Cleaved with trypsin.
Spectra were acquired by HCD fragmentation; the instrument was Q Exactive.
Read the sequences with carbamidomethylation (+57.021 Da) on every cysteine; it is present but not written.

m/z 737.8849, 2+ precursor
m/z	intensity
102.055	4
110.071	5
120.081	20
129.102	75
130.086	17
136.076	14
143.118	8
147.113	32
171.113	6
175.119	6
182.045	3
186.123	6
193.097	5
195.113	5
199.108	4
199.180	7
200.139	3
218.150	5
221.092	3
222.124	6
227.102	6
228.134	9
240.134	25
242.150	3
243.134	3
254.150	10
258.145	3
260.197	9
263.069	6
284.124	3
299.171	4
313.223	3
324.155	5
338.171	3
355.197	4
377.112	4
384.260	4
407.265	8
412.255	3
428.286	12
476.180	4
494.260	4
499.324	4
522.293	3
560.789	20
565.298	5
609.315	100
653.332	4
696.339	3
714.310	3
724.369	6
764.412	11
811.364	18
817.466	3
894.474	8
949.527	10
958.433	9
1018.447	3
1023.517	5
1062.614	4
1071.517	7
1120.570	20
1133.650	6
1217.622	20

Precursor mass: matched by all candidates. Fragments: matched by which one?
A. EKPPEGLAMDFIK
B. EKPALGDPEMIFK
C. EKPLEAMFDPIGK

Answer: A, EKPPEGLAMDFIK.

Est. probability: 0.99
Peak labels: y1 = 147.113, y2 = 260.197, y3 = 407.265, y4 = 522.293, y5 = 653.332, y6 = 724.369, y8 = 894.474, y9 = 1023.517, y10 = 1120.570, y10++ = 560.789, y11 = 1217.622, y11++ = 609.315, b2 = 258.145, b3 = 355.197, y1-H2O = 129.102, y1-NH3 = 130.086, b2-H2O = 240.134, b3-NH3 = 338.171, a1 = 102.055, GL-CO internal = 143.118, GL internal = 171.113, PP internal = 195.113, PE-CO internal = 199.108, PE internal = 227.102, GLA internal = 242.150, PEG internal = 284.124, PPE internal = 324.155, PPEGL internal = 494.260, PPEGLA internal = 565.298, Imm-F = 120.081